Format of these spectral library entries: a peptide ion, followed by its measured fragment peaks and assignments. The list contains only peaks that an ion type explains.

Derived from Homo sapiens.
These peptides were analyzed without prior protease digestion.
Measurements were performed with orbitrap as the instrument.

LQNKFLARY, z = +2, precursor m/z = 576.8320
- 911.51 (100) (y(7));
- 86.10 (96) (imm(L/I));
- 669.37 (70) (y(5));
- 242.15 (35) (b(2));
- 522.30 (28) (y(4));
- 797.47 (28) (y(6));
- 1152.66 (23) (p);
- 182.08 (22) (y(1));
- 136.08 (21) (imm(Y));
- 1022.53 (17) (y(8)-17);
- 409.22 (14) (y(3));
- 894.48 (12) (y(7)-17);
- 84.08 (9) (imm(K-17));
- 243.15 (6) (internal NK);
- 338.18 (4) (y(2));
- 120.08 (4) (imm(F));
- 101.07 (3) (imm(Q));
- 243.11 (3) (internal QN);
- 84.04 (3) (imm(Q-17));
- 87.06 (3) (imm(N));
- 356.19 (2) (b(3));
- 1039.57 (2) (y(8));
- 214.16 (2) (a(2));
- 631.36 (2) (b(5));
- 568.32 (2) (p-17^2);
- 614.33 (2) (b(5)-17);
- 390.21 (2) (internal NKF);
- 339.17 (1) (b(3)-17);
- 399.24 (1) (y(6)^2);
- 321.16 (1) (y(2)-17)
Assignment confidence: very strong, 99%

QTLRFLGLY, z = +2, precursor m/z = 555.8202
- 86.10 (100) (imm(L/I));
- 182.08 (65) (y(1));
- 136.08 (50) (imm(Y));
- 799.45 (41) (b(7)-17);
- 816.47 (35) (b(7));
- 901.56 (21) (a(8));
- 120.08 (19) (imm(F));
- 798.46 (19) (b(7)-18);
- 929.56 (17) (b(8));
- 881.52 (15) (y(7));
- 912.54 (10) (b(8)-17);
- 143.12 (10) (internal LG-28);
- 629.34 (8) (b(5)-17);
- 84.04 (8) (imm(Q-17));
- 101.07 (7) (a(1));
- 731.45 (7) (a(6));
- 482.27 (7) (b(4)-17);
- 911.54 (6) (b(8)-18);
- 295.17 (6) (y(2));
- 171.11 (5) (internal LG);
- 982.56 (4) (y(8));
- 768.44 (4) (y(6));
- 759.45 (4) (b(6));
- 212.10 (3) (b(2)-18);
- 742.43 (3) (b(6)-17);
- 326.17 (3) (b(3)-17);
- 646.37 (3) (b(5));
- 215.14 (3) (internal TL);
- 499.30 (3) (b(4));
- 197.13 (2) (internal TL-18);
- 202.12 (2) (a(2));
- 788.48 (2) (a(7));
- 465.28 (1) (y(4))
Assignment confidence: very strong, 99%

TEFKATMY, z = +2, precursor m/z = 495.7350
- 136.08 (100) (imm(Y));
- 203.10 (83) (a(2));
- 182.08 (69) (y(1));
- 231.10 (43) (b(2));
- 104.05 (36) (imm(M));
- 84.08 (33) (imm(K-17));
- 74.06 (32) (a(1));
- 760.37 (20) (y(6));
- 276.17 (15) (internal FK);
- 678.34 (11) (b(6));
- 84.05 (10) (imm(E-18));
- 660.33 (9) (b(6)-18);
- 347.21 (8) (internal FKA);
- 102.06 (8) (imm(E));
- 313.12 (8) (y(2));
- 559.29 (8) (b(5)-18);
- 432.23 (6) (internal KATM);
- 448.26 (6) (internal FKAT);
- 613.30 (6) (y(5));
- 286.12 (5) (internal ATM-18);
- 577.30 (5) (b(5));
- 213.09 (5) (b(2)-18);
- 233.10 (3) (internal TM);
- 378.16 (2) (b(3));
- 205.10 (2) (internal TM-28);
- 301.19 (2) (internal KAT);
- 304.13 (2) (internal ATM);
- 791.38 (2) (b(7)-18);
- 742.37 (1) (y(6)-18);
- 467.20 (1) (y(4)-18);
- 506.26 (1) (b(4))
Assignment confidence: very strong, 99%

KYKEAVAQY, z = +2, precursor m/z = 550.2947
- 84.08 (100) (imm(K-17));
- 182.08 (98) (y(1));
- 293.11 (63) (y(2)-17);
- 136.08 (63) (imm(Y));
- 719.41 (51) (b(6));
- 292.13 (48) (y(2)-18);
- 200.10 (44) (internal AQ);
- 790.44 (41) (b(7));
- 101.07 (30) (imm(Q));
- 84.04 (29) (imm(E-18));
- 620.34 (24) (b(5));
- 364.15 (19) (y(3)-17);
- 171.11 (18) (internal AV);
- 918.50 (16) (b(8));
- 292.16 (14) (b(2));
- 310.14 (13) (y(2));
- 143.12 (13) (internal AV-28);
- 428.25 (7) (internal KEAV);
- 602.33 (7) (b(5)-18);
- 420.26 (6) (b(3));
- 531.29 (5) (b(4)-18);
- 101.11 (3) (a(1));
- 102.06 (3) (imm(E))
Assignment confidence: very strong, 99%

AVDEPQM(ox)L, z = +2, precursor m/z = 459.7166
- 143.12 (100) (a(2));
- 86.10 (82) (imm(L/I));
- 72.08 (48) (imm(V));
- 504.25 (37) (y(4));
- 171.11 (33) (b(2));
- 226.12 (31) (internal PQ);
- 70.06 (23) (imm(P));
- 373.15 (19) (internal PQM(ox));
- 132.10 (16) (y(1));
- 279.14 (16) (y(2));
- 84.05 (11) (imm(E-18));
- 215.14 (11) (y(2)-64);
- 286.14 (11) (b(3));
- 415.18 (9) (b(4));
- 245.08 (9) (internal DE);
- 440.25 (7) (y(4)-64);
- 640.29 (7) (b(6));
- 684.32 (5) (y(6)-64);
- 101.07 (5) (imm(Q));
- 198.12 (5) (internal PQ-28);
- 88.04 (5) (imm(D));
- 470.19 (4) (internal DEPQ);
- 487.22 (4) (y(4)-17);
- 102.06 (4) (imm(E));
- 215.10 (3) (internal VD);
- 217.08 (3) (internal DE-28);
- 387.19 (3) (a(4));
- 389.19 (3) (y(3)-18);
- 104.05 (3) (imm(M));
- 187.11 (2) (internal VD-28);
- 390.17 (2) (y(3)-17);
- 261.13 (2) (y(2)-18);
- 407.19 (2) (y(3));
- 451.20 (2) (p-17^2);
- 342.13 (2) (internal DEP);
- 633.29 (1) (y(5))
Assignment confidence: very strong, 99%

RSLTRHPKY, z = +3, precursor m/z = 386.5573
- 136.08 (100) (imm(Y));
- 110.07 (76) (imm(H));
- 226.16 (76) (internal PK);
- 614.37 (69) (b(5));
- 182.08 (55) (y(1));
- 976.58 (46) (b(8));
- 751.43 (42) (b(6));
- 1157.65 (38) (p);
- 84.08 (33) (imm(K-17));
- 310.18 (12) (y(2));
- 407.23 (12) (y(3));
- 597.35 (9) (b(5)-17);
- 734.41 (9) (b(6)-17);
- 458.27 (8) (b(4));
- 848.48 (7) (b(7));
- 367.71 (7) (b(6)-17^2);
- 480.28 (7) (b(8)-17^2);
- 235.12 (6) (internal HP);
- 86.10 (5) (imm(L/I));
- 112.09 (5) (imm(R-17));
- 357.22 (4) (b(3));
- 293.15 (2) (y(2)-17);
- 244.14 (2) (b(2));
- 389.22 (2) (y(3)-18);
- 363.21 (1) (internal HPK);
- 101.11 (1) (imm(K));
- 367.22 (1) (b(6)-18^2)
Assignment confidence: very strong, 99%